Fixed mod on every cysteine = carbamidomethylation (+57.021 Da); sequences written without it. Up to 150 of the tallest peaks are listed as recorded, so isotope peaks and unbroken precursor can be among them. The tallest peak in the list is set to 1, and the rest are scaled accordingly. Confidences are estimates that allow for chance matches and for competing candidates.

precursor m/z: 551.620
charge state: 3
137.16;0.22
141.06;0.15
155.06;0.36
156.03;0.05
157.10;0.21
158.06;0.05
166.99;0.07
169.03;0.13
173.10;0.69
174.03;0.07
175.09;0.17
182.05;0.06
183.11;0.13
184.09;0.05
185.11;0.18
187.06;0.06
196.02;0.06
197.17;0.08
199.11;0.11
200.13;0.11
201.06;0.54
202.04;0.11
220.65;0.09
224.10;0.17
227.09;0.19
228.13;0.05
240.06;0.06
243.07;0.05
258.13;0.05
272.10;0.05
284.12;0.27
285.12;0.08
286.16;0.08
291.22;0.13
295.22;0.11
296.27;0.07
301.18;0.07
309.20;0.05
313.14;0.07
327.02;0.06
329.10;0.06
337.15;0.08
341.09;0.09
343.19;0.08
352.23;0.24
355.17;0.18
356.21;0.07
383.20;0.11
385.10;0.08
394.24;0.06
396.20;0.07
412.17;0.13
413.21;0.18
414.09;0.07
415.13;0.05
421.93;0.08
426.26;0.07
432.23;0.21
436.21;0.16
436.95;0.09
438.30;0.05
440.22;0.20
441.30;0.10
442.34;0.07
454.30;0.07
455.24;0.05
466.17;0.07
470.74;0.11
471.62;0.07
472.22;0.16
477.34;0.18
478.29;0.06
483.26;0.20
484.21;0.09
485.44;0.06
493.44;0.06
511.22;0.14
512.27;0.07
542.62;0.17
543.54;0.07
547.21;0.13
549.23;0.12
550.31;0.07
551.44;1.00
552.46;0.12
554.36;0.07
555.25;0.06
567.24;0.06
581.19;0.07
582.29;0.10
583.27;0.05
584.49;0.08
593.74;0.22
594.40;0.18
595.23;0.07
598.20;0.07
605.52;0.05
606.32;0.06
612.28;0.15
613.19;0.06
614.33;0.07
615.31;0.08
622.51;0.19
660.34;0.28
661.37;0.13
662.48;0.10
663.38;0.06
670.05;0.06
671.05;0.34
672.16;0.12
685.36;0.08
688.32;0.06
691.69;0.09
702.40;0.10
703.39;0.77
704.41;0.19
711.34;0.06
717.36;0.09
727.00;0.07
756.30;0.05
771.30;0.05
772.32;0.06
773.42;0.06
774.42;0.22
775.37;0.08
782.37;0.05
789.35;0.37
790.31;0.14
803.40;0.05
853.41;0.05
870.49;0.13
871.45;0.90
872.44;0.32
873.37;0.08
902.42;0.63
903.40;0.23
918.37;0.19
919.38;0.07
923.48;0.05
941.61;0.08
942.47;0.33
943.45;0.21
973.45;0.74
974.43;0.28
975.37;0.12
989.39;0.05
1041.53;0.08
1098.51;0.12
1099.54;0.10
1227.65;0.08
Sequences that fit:
- AEAGPEGVAPAPEGEK[+8.0142]K[+8.0142], probability 99%
Theoretical neutral mass: 1651.8388 Da
Explained intensity: 31%
Cleavages seen: 14 of 16
Source protein: Hypoxia up-regulated protein 1 (HYOU1, Q9Y4L1)
Position in protein: 670-686
Taxon: Homo sapiens
Peak assignments:
* 871.45 = y8
* 703.39 = y6
* 173.10 = a2
* 201.06 = b2
* 155.06 = y1
* 942.47 = y9
* 872.44 = y8 iso1
* 774.42 = y7
* 943.45 = y9 iso1
* 440.22 = b10²⁺
* 704.41 = y6 iso1
* 477.34 = y4
* 436.21 = y8²⁺
* 472.22 = y9²⁺
* 612.28 = b7
* 291.22 = y2
* 1098.51 = y11
* 1099.54 = y11 iso1
* 1041.53 = y10
* 685.36 = y6-H2O
* 775.37 = y7 iso1
* 1227.65 = y12
* 426.26 = b5
* 614.33 = y12²⁺
* 727.00 = y15²⁺
* 329.10 = b4
* 613.19 = b7 iso1
* 606.32 = y5
* 711.34 = b8
* 478.29 = y4 iso1
* 272.10 = b3
* 853.41 = y8-H2O
* 782.37 = b9

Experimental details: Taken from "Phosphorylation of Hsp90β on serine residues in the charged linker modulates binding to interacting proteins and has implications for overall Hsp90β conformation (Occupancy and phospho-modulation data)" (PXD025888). Organism(s): Homo sapiens. The data come from Orbitrap Fusion. Fragment masses are of low resolution, good to about 0.5 m/z.